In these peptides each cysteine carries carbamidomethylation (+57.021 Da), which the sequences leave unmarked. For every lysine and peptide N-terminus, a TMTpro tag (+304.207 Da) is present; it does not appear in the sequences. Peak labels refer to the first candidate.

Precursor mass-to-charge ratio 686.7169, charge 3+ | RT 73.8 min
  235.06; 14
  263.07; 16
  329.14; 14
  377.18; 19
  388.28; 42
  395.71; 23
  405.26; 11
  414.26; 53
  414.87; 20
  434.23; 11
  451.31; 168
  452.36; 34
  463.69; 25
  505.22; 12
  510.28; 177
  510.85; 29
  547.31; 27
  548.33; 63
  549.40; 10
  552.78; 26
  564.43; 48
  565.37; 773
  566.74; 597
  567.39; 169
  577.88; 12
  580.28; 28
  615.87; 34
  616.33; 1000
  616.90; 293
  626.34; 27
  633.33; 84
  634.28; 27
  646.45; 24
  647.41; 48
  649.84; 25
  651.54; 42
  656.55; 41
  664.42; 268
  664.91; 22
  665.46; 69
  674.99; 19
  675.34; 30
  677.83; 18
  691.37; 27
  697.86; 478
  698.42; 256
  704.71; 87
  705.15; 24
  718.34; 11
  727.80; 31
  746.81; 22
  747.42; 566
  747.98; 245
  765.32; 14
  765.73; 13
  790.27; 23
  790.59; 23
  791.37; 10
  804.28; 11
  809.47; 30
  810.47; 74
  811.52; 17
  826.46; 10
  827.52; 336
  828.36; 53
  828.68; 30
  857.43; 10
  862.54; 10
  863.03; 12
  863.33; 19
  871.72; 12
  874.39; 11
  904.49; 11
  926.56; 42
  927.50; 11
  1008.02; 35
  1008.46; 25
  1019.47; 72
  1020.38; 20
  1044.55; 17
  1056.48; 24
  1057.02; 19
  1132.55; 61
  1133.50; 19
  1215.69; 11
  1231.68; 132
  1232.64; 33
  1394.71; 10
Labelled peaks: 451.31 = y1; 565.37 = y2; 664.42 = y3; 827.52 = y4; 414.26 = y4²⁺; 926.56 = y5; 691.37 = b4; 790.27 = b5; 904.49 = b6; 1019.47 = b7; 510.28 = b7²⁺; 1132.55 = b8; 566.74 = b8²⁺; 1231.68 = b9; 616.33 = b9²⁺; 1394.71 = b10; 697.86 = b10²⁺; 747.42 = b11²⁺; 547.31 = y2-H2O; 548.33 = y2-NH3; 646.45 = y3-H2O; 647.41 = y3-NH3; 809.47 = y4-H2O; 810.47 = y4-NH3; 675.34 = y9-H2O²⁺; 452.36 = y1 M+1; 811.52 = y4-NH3 M+1; 828.36 = y4 M+1; 927.50 = y5 M+1; 1020.38 = b7 M+1; 1133.50 = b8 M+1; 1232.64 = b9 M+1
Candidate: DEAAVNDLVYVNK
ID confidence: 0.99
PTMs: only the fixed ones
Share of listed intensity explained: 70%
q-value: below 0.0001
Protein: Knr4/Smi1-like domain-containing protein (KY5_3320c, A0A291Q9U5)
Location: 215-227
Species: Streptomyces formicae
Observed mass: 2057.129 Da
Order not shown by the fragments: D1-A4

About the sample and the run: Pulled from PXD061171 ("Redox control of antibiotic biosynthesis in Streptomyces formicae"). The biological material was derived from Streptomyces formicae. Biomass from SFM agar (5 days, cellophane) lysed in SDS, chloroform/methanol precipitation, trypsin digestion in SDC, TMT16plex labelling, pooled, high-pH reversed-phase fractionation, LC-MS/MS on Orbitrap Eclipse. Sample details: material: whole-cell biomass; medium: SFM agar; time: 5 days growth. Protease for the digest: trypsin. The instrument was Orbitrap Eclipse, and the fragmentation method was CID. Fragment tolerance: 0.5 m/z.